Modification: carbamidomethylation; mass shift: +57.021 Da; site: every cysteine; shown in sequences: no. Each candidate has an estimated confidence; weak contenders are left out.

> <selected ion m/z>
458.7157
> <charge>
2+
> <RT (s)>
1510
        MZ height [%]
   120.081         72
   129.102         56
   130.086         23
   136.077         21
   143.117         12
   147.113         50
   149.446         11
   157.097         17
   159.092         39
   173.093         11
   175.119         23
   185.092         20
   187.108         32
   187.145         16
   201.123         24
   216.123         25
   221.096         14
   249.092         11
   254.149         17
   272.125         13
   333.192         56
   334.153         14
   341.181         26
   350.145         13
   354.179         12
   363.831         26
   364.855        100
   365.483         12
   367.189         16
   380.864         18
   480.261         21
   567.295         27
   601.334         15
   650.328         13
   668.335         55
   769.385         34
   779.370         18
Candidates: {"M(+15.99)TTSFWK": 0.99}
Mods: oxidation on M1; Theoretical neutral mass: 915.4160 Da; Mass error: +0.9 ppm; Intensity explained: 53%; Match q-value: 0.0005; Species: Homo sapiens; Neutral mass: 915.417 Da; Order not fixed by the main ion series: none
Assignments: imm. F 120.08, y1-H2O 129.10, y1-NH3 130.09, y1 147.11, imm. W 159.09, b2-CH4SO 185.09, a2 221.10, b2 249.09, y2 333.19, FW internal 334.15, b3 350.15, y3 480.26, y4 567.30, y5-H2O 650.33, y5 668.34, y6 769.39

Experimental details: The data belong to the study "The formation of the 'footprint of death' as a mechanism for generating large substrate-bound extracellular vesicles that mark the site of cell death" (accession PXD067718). In terms of species, the sample is from Homo sapiens. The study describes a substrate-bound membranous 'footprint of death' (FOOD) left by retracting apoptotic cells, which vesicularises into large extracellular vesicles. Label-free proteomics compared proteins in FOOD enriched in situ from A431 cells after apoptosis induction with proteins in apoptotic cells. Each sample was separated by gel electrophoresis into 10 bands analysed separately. The digestion used trypsin. Setup: Orbitrap Eclipse, HCD.